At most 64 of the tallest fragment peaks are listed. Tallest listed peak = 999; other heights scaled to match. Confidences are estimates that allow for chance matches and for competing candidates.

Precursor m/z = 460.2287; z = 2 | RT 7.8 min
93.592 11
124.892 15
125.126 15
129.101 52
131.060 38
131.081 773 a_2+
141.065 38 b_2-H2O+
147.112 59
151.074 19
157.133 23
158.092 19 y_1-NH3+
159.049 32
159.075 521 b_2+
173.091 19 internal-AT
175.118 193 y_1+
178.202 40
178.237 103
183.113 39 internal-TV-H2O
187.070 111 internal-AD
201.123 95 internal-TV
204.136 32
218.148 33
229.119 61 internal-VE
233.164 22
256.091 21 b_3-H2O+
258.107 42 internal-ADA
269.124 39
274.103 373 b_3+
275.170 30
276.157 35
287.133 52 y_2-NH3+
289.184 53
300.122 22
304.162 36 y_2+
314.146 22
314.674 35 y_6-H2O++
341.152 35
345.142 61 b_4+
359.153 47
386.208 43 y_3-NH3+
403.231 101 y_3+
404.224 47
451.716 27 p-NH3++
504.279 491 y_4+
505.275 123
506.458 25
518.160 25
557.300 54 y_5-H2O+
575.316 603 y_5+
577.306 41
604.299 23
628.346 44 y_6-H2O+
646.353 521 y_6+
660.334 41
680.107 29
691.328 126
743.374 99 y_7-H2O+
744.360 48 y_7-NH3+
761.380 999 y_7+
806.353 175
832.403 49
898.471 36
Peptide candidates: {"SADAATVER": "99%"}
Modified residues: none
Molecular formula: C36H62N12O16
Calculated mass: 918.4407 Da
Bond coverage: 7 of 8
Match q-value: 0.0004
Source protein: Uncharacterized protein (I4F81_000752, A0ACC3BJI2)
Location: 186-194
Residues the ladder does not order: S1-A2

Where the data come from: Sample: Pyropia haitanensis. Experimental condition: material: thalli; treatment: desiccation to 5% relative water content. Peptides were generated by digestion with trypsin. Data were collected with HCD fragmentation on Orbitrap Fusion Lumos.